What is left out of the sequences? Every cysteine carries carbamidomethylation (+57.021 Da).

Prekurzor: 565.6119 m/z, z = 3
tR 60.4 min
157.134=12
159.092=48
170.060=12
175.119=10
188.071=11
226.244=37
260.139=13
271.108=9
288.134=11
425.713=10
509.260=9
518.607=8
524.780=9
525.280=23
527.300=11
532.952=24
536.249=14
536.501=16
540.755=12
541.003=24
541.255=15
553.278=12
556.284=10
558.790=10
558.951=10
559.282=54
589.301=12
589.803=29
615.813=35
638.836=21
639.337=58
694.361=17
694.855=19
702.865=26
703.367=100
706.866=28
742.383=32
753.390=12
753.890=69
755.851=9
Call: LAS[+79.9663]INVENVETNRR - probable, 90%
PTMs: phosphorylation on S3; Elemental formula: C66H116N23O27P; Bonds covered: 5 of 13; Precursor neutral mass: 1693.814 Da
Matched peaks:
ion	m/z
y10++	615.81
y13-H3PO4++	742.38
y12-H3PO4++	706.87
precursor-H3PO4+++	532.95
a2+	157.13
y9++	558.79
y1+	175.12
y12++	755.85
y8++	509.26

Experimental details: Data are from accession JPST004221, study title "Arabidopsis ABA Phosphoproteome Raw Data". The sample derives from Arabidopsis thaliana. Sample conditions: strain: Col-0; genotype: wild type; material: root; treatment: abscisic acid (ABA); dose: 50 µM; time: 0 min; extract: phosphopeptide enrichment (HAMMOC). The sample was digested using trypsin. The measurements used Q Exactive as the mass spectrometer and HCD for fragmentation.